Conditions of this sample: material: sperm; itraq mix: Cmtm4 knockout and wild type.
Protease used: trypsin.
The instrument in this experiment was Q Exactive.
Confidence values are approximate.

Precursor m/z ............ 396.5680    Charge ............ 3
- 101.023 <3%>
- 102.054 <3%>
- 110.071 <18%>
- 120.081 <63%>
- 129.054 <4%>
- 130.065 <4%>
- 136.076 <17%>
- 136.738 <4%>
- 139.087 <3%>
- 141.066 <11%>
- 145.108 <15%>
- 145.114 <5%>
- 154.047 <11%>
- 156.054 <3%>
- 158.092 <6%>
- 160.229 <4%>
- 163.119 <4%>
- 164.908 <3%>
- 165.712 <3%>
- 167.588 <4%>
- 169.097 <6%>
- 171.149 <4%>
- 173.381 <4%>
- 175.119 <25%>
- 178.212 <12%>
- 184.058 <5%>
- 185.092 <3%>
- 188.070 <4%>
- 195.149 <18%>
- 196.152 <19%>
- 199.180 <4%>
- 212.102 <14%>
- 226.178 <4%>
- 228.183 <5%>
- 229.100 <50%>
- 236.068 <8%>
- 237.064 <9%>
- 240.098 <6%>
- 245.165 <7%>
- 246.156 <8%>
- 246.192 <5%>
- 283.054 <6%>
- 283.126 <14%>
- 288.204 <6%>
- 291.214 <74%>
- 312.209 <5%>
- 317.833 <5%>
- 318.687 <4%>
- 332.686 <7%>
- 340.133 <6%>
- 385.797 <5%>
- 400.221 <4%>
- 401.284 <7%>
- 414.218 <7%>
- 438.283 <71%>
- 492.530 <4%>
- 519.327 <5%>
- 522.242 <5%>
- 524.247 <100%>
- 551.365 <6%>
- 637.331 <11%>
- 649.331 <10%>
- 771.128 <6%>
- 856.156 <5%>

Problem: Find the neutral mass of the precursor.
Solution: 1186.682 Da = 3 × (m/z − 1.00728).

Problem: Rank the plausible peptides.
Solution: [+144.1021]-TYDLLFK[+144.1021]
Assignment confidence: 0.95

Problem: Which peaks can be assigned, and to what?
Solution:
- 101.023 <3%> ?
- 102.054 <3%> ?
- 110.071 <18%> ?
- 120.081 <63%> F immonium
- 129.054 <4%> ?
- 130.065 <4%> ?
- 136.076 <17%> Y immonium
- 136.738 <4%> ?
- 139.087 <3%> ?
- 141.066 <11%> ?
- 145.108 <15%> intact tag
- 145.114 <5%> ?
- 154.047 <11%> ?
- 156.054 <3%> ?
- 158.092 <6%> ?
- 160.229 <4%> ?
- 163.119 <4%> ?
- 164.908 <3%> ?
- 165.712 <3%> ?
- 167.588 <4%> ?
- 169.097 <6%> ?
- 171.149 <4%> ?
- 173.381 <4%> ?
- 175.119 <25%> ?
- 178.212 <12%> ?
- 184.058 <5%> ?
- 185.092 <3%> ?
- 188.070 <4%> ?
- 195.149 <18%> ?
- 196.152 <19%> ?
- 199.180 <4%> ?
- 212.102 <14%> ?
- 226.178 <4%> ?
- 228.183 <5%> ?
- 229.100 <50%> ?
- 236.068 <8%> ?
- 237.064 <9%> ?
- 240.098 <6%> ?
- 245.165 <7%> ?
- 246.156 <8%> b1
- 246.192 <5%> ?
- 283.054 <6%> ?
- 283.126 <14%> ?
- 288.204 <6%> ?
- 291.214 <74%> y1
- 312.209 <5%> ?
- 317.833 <5%> ?
- 318.687 <4%> ?
- 332.686 <7%> ?
- 340.133 <6%> ?
- 385.797 <5%> ?
- 400.221 <4%> ?
- 401.284 <7%> ?
- 414.218 <7%> ?
- 438.283 <71%> y2
- 492.530 <4%> ?
- 519.327 <5%> ?
- 522.242 <5%> ?
- 524.247 <100%> b3
- 551.365 <6%> y3
- 637.331 <11%> b4
- 649.331 <10%> ?
- 771.128 <6%> ?
- 856.156 <5%> ?

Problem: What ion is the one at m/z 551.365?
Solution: mz=551.365; ion=y3; description=the last 3 residues (LFK), charge 1+

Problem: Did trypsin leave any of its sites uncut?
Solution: No missed cleavages.